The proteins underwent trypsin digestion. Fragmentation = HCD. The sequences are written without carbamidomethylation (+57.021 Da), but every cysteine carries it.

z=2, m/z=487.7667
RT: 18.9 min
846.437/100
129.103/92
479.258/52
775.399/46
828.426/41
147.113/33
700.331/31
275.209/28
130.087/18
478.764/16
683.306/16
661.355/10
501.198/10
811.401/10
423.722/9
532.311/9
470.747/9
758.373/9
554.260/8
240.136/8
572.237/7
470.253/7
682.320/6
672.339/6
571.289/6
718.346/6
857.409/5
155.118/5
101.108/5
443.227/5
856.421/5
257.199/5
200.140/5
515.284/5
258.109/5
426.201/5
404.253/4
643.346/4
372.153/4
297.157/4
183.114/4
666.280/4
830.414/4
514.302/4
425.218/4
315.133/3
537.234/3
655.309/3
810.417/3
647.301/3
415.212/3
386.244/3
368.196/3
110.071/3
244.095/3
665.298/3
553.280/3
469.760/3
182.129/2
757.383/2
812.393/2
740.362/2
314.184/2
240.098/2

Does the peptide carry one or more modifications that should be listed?
The answer is no.

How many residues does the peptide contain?
8 residues in total.

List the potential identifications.
- KANEQEKK 99%

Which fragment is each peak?
147.113: y_1+, 275.209: y_2+, 404.253: y_3+, 532.311: y_4+, 661.355: y_5+, 775.399: y_6+, 846.437: y_7+, 423.722: y_7++, 200.140: b_2+, 314.184: b_3+, 443.227: b_4+, 571.289: b_5+, 700.331: b_6+, 828.426: b_7+, 129.103: y_1-H2O+, 130.087: y_1-NH3+, 257.199: y_2-H2O+, 386.244: y_3-H2O+, 514.302: y_4-H2O+, 515.284: y_4-NH3+, 643.346: y_5-H2O+, 757.383: y_6-H2O+, 758.373: y_6-NH3+, 415.212: y_7-NH3++, 182.129: b_2-H2O+, 183.114: b_2-NH3+, 297.157: b_3-NH3+, 425.218: b_4-H2O+, 426.201: b_4-NH3+, 553.280: b_5-H2O+, 554.260: b_5-NH3+, 682.320: b_6-H2O+, 683.306: b_6-NH3+, 810.417: b_7-H2O+, 811.401: b_7-NH3+, 101.108: a_1+, 672.339: a_6+, 478.764: parent-H2O++, 479.258: parent-NH3++, 240.098: internal-EQ-H2O, 244.095: internal-NE, 258.109: internal-EQ, 315.133: internal-ANE, 372.153: internal-NEQ, 501.198: internal-NEQE

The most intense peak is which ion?
Assignment for m/z 846.437: y_7+, i.e. the last 7 residues (ANEQEKK), charge 1+.

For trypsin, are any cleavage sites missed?
Cleavage did not occur after K1 and K7; the total is 2.

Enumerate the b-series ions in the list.
b2, b3, b4, b5, b6 and b7.

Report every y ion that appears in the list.
y1, y2, y3, y4, y5, y6 and y7.